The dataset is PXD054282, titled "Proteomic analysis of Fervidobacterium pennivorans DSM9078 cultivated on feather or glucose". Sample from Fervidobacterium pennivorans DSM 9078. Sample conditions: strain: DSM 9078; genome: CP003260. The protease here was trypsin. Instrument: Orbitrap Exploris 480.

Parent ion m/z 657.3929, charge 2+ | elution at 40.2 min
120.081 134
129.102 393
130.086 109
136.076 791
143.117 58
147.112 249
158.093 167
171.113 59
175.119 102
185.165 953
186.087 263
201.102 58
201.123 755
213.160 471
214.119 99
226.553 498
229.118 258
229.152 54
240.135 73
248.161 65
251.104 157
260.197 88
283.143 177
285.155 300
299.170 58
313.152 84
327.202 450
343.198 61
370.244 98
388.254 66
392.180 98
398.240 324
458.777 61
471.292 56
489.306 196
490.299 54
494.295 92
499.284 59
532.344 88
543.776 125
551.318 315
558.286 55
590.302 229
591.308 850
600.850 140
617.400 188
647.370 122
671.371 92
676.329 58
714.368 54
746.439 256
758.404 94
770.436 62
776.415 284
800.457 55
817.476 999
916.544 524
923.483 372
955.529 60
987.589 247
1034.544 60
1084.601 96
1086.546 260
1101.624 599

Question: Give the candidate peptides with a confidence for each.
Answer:
1. LVNAVAEKTQLK | 0.99

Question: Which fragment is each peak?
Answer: 147.112 [y1 +K], 260.197 [y2 +L], 388.254 [y3 +Q], 489.306 [y4 +T], 617.400 [y5 +K], 746.439 [y6 +E], 817.476 [y7 +A], 916.544 [y8 +V], 458.777 [y8^2], 987.589 [y9 +A], 494.295 [y9^2], 1101.624 [y10 +N], 551.318 [y10^2], 600.850 [y11^2 +V], 213.160 [b2 +LV], 327.202 [b3 +N], 398.240 [b4 +A], 129.102 [y1-H2O], 130.086 [y1-NH3], 370.244 [y3-H2O], 471.292 [y4-H2O], 800.457 [y7-NH3], 1084.601 [y10-NH3], 185.165 [a2], 143.117 [AV-CO internal], 158.093 [NA-CO internal], 171.113 [AV internal], 186.087 [NA internal], 214.119 [VN internal], 285.155 [VNA internal], 343.198 [TQL internal]

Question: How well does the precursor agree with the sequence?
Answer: That is an error of -0.2 ppm, since the calculated m/z is 657.3930.

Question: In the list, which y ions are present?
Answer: y1, y2, y3, y4, y5, y6, y7, y8, y9, y10 and y11.